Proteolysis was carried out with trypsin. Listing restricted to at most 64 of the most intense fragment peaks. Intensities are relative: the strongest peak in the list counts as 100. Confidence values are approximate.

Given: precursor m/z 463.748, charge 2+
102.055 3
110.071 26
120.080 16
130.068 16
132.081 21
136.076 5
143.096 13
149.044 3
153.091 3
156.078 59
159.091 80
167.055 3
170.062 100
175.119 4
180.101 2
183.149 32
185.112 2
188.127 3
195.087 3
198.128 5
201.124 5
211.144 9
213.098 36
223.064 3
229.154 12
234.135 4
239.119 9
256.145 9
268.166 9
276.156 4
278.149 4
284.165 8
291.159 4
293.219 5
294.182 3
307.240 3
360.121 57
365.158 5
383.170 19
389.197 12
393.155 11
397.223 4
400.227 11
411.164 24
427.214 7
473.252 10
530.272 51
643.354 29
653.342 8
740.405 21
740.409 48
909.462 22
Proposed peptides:
* WPIGLFGH, probability 0.99
Modifications: none | Matched intensity: 49% | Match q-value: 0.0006 | Specificity: one end was not made by the enzyme
Peaks accounted for:
110.07 H immonium
120.08 F immonium
156.08 y1
159.09 W immonium
183.15 int. PI-CO
195.09 y2-H2O
211.14 int. PI
213.10 y2
256.15 a2
268.17 int. PIG
397.22 b3
473.25 y4
530.27 y5
643.35 y6
740.41 y7